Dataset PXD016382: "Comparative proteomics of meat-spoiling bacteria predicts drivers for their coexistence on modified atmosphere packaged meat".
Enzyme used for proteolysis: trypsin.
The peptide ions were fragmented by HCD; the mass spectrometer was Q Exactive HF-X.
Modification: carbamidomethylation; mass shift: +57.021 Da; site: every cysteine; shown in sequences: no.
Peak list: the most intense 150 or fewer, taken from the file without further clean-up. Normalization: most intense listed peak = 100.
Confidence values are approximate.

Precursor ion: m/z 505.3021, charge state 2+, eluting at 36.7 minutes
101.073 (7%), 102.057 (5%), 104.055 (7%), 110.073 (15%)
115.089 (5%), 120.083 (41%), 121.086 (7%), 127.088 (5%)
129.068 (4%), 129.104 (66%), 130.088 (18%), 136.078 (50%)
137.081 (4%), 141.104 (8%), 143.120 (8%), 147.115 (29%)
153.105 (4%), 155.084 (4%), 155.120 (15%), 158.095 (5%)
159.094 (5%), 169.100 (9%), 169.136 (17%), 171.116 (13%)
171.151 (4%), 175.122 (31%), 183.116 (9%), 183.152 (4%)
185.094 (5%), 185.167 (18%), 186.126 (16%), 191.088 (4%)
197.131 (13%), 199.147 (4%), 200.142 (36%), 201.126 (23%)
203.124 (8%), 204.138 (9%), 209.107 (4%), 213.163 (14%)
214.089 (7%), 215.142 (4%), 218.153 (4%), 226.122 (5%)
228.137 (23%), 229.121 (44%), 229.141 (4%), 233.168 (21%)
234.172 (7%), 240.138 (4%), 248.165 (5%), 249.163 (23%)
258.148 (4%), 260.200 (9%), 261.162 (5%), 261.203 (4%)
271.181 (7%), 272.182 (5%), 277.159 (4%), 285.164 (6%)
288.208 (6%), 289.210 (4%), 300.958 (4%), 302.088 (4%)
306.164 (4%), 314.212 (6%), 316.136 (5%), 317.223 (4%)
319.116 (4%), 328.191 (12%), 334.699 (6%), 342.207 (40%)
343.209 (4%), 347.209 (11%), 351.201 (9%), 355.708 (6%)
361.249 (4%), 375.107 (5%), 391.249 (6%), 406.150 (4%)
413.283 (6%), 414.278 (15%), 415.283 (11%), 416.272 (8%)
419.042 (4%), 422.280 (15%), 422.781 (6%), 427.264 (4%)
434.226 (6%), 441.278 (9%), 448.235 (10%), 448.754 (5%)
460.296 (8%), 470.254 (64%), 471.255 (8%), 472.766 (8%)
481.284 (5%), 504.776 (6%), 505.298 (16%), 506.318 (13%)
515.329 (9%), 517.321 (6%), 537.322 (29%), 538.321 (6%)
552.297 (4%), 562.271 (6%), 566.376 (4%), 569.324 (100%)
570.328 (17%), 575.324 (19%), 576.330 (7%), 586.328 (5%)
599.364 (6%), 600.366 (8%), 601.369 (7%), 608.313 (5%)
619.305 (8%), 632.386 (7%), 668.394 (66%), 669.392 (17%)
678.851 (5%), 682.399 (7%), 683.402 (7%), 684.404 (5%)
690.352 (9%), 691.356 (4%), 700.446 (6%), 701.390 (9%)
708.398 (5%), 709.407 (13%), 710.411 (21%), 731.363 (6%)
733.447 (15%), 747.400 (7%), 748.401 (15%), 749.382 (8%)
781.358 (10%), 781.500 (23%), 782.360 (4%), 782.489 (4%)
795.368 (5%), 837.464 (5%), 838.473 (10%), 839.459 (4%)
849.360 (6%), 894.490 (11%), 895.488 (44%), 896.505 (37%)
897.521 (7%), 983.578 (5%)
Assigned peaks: 110.073 = imm H, 158.095 = y1-NH3, 175.122 = y1, 201.126 = a2, 229.121 = b2, 240.138 = internal-VGT-H2O, 258.148 = internal-VGT, 285.164 = y5++, 314.212 = a3, 328.191 = internal-DIV, 334.699 = y6++, 342.207 = b3, 343.209 = b3 M+1, 391.249 = y7++, 413.283 = a4, 427.264 = internal-DIVV, 441.278 = b4, 448.754 = y8++, 470.254 = y4, 471.255 = y4 M+1, 505.298 = precursor++, 552.297 = y5-NH3, 569.324 = y5, 570.328 = y5 M+1, 668.394 = y6, 669.392 = y6 M+1, 896.505 = y8
Suggested sequence: IDIVVGTHR
Probability: 0.99
Precursor mass error: +17.8 ppm
Explained intensity: 31%
Bond coverage: 6 of 8
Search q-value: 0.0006
Neutral mass: 1008.590 Da
Order taken from the database: G6-H8
Probably co-isolated: LKVPAGVDDGQQMR (3+), giving 306.164 = y2, 434.226 = y3, 566.376 = b6, 619.305 = y5, 849.360 = y7